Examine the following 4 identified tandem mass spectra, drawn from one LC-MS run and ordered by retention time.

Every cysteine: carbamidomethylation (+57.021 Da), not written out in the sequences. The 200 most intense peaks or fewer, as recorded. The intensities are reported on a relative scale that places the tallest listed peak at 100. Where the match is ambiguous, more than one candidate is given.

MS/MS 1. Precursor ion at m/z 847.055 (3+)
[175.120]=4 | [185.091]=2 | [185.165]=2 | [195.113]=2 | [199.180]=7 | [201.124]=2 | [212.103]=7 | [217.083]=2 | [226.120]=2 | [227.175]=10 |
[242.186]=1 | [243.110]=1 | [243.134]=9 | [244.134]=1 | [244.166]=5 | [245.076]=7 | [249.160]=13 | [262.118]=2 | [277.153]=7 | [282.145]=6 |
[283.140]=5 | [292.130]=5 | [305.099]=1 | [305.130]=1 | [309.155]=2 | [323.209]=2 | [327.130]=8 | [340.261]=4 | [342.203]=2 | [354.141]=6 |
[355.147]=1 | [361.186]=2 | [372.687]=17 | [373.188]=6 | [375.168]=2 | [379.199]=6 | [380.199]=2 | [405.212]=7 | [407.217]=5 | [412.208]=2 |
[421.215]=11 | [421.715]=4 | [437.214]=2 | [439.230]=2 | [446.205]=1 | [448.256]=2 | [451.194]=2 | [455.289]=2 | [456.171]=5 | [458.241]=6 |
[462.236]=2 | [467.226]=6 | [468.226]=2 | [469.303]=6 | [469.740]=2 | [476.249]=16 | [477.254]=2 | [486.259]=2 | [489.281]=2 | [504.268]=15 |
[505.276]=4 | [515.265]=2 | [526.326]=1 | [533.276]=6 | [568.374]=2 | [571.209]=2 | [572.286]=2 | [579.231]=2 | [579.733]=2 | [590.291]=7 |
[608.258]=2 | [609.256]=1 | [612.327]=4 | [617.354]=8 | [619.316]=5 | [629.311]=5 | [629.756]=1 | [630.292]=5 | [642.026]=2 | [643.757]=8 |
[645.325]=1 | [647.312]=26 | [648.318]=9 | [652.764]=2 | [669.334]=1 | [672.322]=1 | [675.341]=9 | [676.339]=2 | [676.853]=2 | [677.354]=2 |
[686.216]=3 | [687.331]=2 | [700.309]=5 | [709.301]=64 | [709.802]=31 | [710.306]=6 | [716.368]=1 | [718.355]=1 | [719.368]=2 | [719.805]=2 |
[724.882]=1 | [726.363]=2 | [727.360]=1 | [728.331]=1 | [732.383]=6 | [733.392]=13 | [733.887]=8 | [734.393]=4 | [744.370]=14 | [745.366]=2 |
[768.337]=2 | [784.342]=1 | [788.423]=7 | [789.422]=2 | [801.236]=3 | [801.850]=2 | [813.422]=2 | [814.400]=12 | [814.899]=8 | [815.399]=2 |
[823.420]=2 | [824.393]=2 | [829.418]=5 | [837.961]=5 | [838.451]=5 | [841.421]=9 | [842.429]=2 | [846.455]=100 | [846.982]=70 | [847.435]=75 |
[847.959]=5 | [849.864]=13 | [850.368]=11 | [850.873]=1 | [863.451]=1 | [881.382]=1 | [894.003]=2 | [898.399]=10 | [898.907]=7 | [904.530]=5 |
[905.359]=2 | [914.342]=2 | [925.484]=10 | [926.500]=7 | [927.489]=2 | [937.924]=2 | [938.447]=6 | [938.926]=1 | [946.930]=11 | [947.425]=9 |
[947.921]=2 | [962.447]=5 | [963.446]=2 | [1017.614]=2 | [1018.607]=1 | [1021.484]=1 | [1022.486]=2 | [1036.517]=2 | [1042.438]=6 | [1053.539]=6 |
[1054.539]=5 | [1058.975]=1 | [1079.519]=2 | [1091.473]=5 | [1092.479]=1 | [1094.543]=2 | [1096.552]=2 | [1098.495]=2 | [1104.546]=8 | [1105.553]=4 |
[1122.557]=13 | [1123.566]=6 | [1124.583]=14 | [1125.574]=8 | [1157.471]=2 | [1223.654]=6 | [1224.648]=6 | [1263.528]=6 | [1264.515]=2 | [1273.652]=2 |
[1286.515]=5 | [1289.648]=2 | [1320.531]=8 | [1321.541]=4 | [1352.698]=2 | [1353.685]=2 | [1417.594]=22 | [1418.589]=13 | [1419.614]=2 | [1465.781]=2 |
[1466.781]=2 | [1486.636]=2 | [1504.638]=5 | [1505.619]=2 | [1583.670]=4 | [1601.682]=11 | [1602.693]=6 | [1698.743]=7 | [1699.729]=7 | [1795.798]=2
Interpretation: LYQGAGGPPPPSPGGDEDDDLKDEL
Reliability: firm, 99%
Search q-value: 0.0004
Residues the ladder does not order: L1-Y2, G15-D16, K22-L25
Ion assignments:
y13++: 709.30
y13++ iso1: 709.80
b7: 647.31
y13: 1417.59
internal PPPPS: 476.25
y4: 504.27
b8: 744.37
y16++: 849.86
b12: 1122.56
a2: 249.16
y13 iso1: 1418.59
y18++: 946.93
y15: 1601.68
y16++ iso1: 850.37
y17++: 898.40
y2-H2O: 243.13
y18++ iso1: 947.43
b9: 841.42
b7 iso1: 648.32
y5: 617.35
y12: 1320.53
internal PGGD: 327.13
b12-H2O: 1104.55
internal DE: 245.08
y16: 1698.74
b2: 277.15
internal GGP: 212.10
b6: 590.29
b3: 405.21
y17++ iso1: 898.91
y15 iso1: 1602.69
y6: 732.38
internal PPS: 282.15
b5: 533.28
b12 iso1: 1123.57
y13++ iso2: 710.31
internal PPPS: 379.20
y11: 1263.53
internal YQ: 292.13
y8: 962.45
internal AGGP: 283.14
b7-NH3: 630.29
y9: 1091.47
y14: 1504.64
internal PGGDE: 456.17
b7-H2O: 629.31
y13-H2O++: 700.31
a7: 619.32
b12-H2O iso1: 1105.55
a5: 505.28
y15-H2O: 1583.67
y12 iso1: 1321.54
b8-H2O: 726.36
y18-H2O++: 937.92
internal PPPPS iso1: 477.25
b9 iso1: 842.43
b4: 462.24
y18++ iso2: 947.92
y8 iso1: 963.45
a9: 813.42
internal GGPP: 309.16
b6-H2O: 572.29
b9-NH3: 824.39
internal PP: 195.11
y4-H2O: 486.26
internal PPPS iso1: 380.20
internal DE-CO: 217.08
b5-H2O: 515.27
internal PS: 185.09
y14-H2O: 1486.64
b9-H2O: 823.42
y17: 1795.80
b8-H2O iso1: 727.36
internal LK: 242.19
internal GAGG: 243.11
y2-H2O iso1: 244.13
y22-H2O++: 1058.98
y16++ iso2: 850.87
y9 iso1: 1092.48

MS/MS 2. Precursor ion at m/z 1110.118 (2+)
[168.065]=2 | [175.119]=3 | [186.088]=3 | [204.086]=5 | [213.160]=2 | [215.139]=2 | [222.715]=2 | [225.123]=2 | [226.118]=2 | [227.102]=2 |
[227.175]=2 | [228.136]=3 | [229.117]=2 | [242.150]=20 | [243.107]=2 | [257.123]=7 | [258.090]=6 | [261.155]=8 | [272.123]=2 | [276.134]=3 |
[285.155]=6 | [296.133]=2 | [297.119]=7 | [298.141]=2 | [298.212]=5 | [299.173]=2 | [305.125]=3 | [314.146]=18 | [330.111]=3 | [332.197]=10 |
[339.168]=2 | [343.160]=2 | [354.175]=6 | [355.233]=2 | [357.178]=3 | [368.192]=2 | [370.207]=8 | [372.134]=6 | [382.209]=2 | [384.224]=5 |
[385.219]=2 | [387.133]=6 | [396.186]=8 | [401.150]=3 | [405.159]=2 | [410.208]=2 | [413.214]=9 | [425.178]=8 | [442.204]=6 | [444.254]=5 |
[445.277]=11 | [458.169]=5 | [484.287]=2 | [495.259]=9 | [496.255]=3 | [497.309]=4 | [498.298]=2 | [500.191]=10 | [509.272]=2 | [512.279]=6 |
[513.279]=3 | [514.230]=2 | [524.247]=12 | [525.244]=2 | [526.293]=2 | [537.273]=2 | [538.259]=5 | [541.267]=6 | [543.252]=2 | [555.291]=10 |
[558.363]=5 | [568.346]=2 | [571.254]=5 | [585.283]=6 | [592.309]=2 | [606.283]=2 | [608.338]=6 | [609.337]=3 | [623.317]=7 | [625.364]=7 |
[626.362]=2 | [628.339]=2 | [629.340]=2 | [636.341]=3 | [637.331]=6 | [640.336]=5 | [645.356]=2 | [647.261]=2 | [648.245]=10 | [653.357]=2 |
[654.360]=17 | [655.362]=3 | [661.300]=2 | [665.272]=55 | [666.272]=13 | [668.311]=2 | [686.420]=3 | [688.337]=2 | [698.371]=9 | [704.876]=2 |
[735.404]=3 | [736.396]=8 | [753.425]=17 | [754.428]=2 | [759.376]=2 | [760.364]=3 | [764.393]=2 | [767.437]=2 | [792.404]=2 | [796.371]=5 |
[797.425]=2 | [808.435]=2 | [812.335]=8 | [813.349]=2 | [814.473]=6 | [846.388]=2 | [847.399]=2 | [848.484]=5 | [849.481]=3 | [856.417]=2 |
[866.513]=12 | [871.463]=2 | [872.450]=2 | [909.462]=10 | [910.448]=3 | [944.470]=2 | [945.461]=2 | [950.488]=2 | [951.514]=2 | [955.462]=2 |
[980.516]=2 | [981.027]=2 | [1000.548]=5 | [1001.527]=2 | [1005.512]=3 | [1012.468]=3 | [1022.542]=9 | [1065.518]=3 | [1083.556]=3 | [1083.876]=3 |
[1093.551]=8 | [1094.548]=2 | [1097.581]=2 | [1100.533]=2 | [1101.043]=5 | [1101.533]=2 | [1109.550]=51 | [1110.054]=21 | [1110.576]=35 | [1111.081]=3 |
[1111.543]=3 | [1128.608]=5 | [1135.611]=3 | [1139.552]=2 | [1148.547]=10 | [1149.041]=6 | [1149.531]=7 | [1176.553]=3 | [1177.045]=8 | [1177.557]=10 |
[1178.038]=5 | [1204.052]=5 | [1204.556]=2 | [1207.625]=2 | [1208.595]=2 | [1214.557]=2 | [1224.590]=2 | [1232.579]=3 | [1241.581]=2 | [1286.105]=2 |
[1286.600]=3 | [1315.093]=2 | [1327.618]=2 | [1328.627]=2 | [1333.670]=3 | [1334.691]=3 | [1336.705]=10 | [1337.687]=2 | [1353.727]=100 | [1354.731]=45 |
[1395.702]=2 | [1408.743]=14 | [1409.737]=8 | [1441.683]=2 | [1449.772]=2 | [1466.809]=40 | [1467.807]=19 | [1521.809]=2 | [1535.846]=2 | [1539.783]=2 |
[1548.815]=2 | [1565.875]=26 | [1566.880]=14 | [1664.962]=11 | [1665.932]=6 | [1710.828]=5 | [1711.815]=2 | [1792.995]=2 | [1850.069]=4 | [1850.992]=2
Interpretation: IQQGQVVLPQQWQQLLANK
Reliability: firm, 99%
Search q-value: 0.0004
Residues the ladder does not order: I1-Q2, P9-Q10, N18-K19
Ion assignments:
y11: 1353.73
y11 iso1: 1354.73
y12: 1466.81
y13: 1565.88
b2: 242.15
y12 iso1: 1467.81
internal QQG: 314.15
b6: 654.36
b7: 753.43
y13 iso1: 1566.88
b8: 866.51
y14: 1664.96
y4: 445.28
y3: 332.20
b5: 555.29
y11-NH3: 1336.71
internal QGQV: 413.21
y2: 261.16
b7-NH3: 736.40
b3: 370.21
internal QQ: 257.12
internal QQGQ: 442.20
internal GQV: 285.16
y7: 814.47
b6-NH3: 637.33
internal PQQ: 354.18
internal GQVV: 384.22
b8-H2O: 848.48
internal PQQWQQ: 796.37
y8: 1000.55
y5: 558.36
y9: 1128.61
b5-NH3: 538.26
internal LLA: 298.21
b6 iso1: 655.36
b8-H2O iso1: 849.48
internal QG: 186.09
b6-H2O: 636.34
internal QV: 228.14
y6: 686.42
b7-H2O: 735.40
internal PQ: 226.12
a6: 626.36
internal LL: 227.18
y12-NH3: 1449.77
internal VL: 213.16
y15: 1793.00
internal PQQWQ: 668.31
internal QLL: 355.23
b2-NH3: 225.12
b7 iso1: 754.43
b5-H2O: 537.27
b4-NH3: 410.21
internal LAN: 299.17

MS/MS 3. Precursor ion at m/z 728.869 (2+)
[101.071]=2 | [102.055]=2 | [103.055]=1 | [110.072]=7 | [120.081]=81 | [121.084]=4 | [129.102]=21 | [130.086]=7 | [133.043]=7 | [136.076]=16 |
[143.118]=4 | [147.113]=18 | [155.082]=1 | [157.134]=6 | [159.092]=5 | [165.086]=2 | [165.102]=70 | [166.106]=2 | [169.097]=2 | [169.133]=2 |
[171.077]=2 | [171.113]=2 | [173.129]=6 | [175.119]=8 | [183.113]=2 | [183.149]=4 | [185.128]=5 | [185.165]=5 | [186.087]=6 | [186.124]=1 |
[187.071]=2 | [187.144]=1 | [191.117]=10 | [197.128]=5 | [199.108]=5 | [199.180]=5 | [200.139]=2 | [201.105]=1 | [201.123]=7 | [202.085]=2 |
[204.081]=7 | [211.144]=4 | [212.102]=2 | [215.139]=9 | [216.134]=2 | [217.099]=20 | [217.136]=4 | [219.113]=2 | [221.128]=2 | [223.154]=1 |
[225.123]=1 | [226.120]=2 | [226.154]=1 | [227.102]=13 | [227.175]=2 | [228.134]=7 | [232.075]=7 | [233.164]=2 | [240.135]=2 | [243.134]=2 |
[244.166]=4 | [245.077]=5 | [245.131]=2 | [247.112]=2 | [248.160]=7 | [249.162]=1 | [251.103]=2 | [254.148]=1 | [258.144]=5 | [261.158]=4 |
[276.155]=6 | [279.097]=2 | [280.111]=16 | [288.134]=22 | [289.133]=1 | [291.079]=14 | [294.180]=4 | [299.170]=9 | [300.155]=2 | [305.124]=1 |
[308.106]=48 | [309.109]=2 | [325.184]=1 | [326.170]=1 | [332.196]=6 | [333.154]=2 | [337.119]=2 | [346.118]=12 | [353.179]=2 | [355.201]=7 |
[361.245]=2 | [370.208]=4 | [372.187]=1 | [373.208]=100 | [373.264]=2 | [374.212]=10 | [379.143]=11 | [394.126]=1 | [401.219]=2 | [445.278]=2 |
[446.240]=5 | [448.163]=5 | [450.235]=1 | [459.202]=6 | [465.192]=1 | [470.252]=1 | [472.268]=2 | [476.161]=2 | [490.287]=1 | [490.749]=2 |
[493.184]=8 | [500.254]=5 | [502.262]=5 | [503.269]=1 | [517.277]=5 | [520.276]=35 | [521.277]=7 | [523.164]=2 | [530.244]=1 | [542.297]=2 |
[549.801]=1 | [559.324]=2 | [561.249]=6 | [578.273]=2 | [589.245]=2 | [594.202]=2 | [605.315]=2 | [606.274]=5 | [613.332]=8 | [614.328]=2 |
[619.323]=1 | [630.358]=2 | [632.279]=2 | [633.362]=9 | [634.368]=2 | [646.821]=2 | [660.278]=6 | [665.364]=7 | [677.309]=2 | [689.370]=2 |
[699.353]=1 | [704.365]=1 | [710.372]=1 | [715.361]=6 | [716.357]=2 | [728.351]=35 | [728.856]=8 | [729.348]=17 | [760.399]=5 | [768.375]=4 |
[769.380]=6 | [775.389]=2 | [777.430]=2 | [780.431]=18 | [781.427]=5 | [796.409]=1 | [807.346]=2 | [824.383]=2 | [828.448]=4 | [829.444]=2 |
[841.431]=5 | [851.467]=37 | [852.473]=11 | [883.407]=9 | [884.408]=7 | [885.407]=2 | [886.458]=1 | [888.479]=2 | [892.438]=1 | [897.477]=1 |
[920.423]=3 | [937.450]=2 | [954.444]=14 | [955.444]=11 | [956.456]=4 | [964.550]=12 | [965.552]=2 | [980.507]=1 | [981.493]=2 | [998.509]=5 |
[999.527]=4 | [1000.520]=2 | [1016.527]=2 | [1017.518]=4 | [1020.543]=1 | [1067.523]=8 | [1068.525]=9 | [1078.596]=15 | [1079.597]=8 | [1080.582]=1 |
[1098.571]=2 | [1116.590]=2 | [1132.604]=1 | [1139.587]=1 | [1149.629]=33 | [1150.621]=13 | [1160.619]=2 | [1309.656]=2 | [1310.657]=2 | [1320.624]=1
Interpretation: FCANLAFLFPEK
Reliability: firm, 99%
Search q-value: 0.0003
Residues the ladder does not order: none
Ion assignments:
y3: 373.21
F immonium: 120.08
b2: 308.11
y7: 851.47
y4: 520.28
y10: 1149.63
y1-H2O: 129.10
y6: 780.43
y1: 147.11
a2: 280.11
y9: 1078.60
internal PE: 227.10
y8: 964.55
internal CAN: 346.12
b3: 379.14
y7 iso1: 852.47
internal AF-CO: 191.12
y3 iso1: 374.21
y5: 633.36
internal ANL: 299.17
b4: 493.18
y9 iso1: 1079.60
internal CA-CO: 204.08
C(cam) immonium: 133.04
y3-H2O: 355.20
y1-NH3: 130.09
internal CA: 232.08
y4 iso1: 521.28
internal NL: 228.13
internal AN: 186.09
internal LAF: 332.20
b6-NH3: 660.28
y2: 276.16
internal CANL: 459.20
internal LA-CO: 157.13
b5: 606.27
y2-H2O: 258.14
internal LA: 185.13
y6 iso1: 781.43
internal PE-CO: 199.11
internal NLAF: 446.24
y4-H2O: 502.26
internal ANLA: 370.21
internal FL: 261.16
F immonium iso1: 121.08
y11: 1309.66
y8 iso1: 965.55
b2 iso1: 309.11
b6: 677.31
b4-NH3: 476.16
internal AF: 219.11
b5-NH3: 589.25
internal LAFL: 445.28
b7-NH3: 807.35
a5: 578.27
E immonium: 102.06
y11-NH3++: 646.82
internal NL-CO: 200.14
b7: 824.38
y11 iso1: 1310.66
internal FL-CO: 233.16
y5 iso1: 634.37
a4: 465.19
y10-NH3: 1132.60
y4-H2O iso1: 503.27
Apparently also in the isolation window: SKIEQELSTVIADYDEITK, charge 3, m/z 728.04; its peaks: b2 216.13, y2 248.16, y3 361.25, y4 490.29, y5 605.32, b6 715.36, y6 768.38, b7 828.45, y7 883.41, y8 954.44, b9 1016.53, y9 1067.52

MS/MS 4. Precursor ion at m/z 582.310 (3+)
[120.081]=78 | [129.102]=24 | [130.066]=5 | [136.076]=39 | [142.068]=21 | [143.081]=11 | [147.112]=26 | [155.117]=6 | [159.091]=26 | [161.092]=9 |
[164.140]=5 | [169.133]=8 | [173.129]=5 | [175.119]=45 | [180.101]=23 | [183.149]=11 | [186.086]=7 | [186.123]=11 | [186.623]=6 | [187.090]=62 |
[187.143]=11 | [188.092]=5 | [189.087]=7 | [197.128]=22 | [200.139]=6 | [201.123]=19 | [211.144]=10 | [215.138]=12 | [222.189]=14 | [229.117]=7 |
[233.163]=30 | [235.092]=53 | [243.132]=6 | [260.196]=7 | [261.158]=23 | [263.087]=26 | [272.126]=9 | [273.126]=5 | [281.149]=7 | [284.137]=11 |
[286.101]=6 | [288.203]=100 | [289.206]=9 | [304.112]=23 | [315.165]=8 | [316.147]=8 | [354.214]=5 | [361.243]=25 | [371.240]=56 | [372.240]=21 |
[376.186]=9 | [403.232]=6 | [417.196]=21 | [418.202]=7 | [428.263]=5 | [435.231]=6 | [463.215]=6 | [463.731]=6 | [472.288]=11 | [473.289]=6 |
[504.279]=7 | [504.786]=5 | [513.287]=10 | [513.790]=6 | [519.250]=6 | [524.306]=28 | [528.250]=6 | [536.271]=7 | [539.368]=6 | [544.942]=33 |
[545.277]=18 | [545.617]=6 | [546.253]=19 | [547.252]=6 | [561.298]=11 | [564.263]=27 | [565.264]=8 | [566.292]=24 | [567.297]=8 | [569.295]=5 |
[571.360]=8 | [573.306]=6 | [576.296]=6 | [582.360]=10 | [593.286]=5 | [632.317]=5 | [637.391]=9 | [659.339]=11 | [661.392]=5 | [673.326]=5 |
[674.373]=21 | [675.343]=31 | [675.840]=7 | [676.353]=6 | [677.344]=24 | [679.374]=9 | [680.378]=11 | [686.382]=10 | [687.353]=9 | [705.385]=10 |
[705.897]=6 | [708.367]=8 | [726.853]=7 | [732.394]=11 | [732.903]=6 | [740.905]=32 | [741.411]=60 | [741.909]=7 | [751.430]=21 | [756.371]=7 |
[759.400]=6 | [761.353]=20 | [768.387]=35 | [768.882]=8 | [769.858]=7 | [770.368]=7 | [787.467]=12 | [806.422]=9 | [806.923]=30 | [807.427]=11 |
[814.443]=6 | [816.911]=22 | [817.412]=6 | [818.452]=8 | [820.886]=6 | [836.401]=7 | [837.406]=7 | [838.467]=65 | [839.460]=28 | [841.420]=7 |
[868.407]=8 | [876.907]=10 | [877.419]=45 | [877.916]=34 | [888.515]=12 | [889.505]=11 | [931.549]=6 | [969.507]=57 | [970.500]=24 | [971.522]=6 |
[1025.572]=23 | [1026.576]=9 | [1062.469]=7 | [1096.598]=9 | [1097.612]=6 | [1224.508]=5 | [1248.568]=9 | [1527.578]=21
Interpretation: TSDLFLVMSNLYTLK
Reliability: firm, 99%
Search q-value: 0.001
Residues the ladder does not order: T1-S2
Ion assignments:
F immonium: 120.08
y7: 838.47
y8: 969.51
Y immonium: 136.08
y4: 524.31
b5: 564.26
y1: 147.11
y3: 361.24
y1-H2O: 129.10
b6: 677.34
b3: 304.11
b4: 417.20
y6: 751.43
b5-H2O: 546.25
b6-H2O: 659.34
internal DLF: 376.19
y5: 637.39
a2: 161.09
b5 iso1: 565.26
internal SNL: 315.17
internal SDL: 316.15
a5: 536.27
b2: 189.09
y2: 260.20
b4 iso1: 418.20
b3-H2O: 286.10
precursor-H2O+++: 576.30
internal SDLF: 463.22
b5-H2O iso1: 547.25

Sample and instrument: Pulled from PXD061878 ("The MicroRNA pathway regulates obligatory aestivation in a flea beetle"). Species: Psylliodes chrysocephalus. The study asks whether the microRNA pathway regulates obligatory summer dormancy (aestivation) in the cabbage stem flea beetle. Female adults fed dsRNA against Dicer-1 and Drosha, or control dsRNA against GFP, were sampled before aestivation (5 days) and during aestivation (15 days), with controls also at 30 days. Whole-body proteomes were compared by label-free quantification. Enzyme: trypsin. Precursors were fragmented using HCD; instrument: Q Exactive.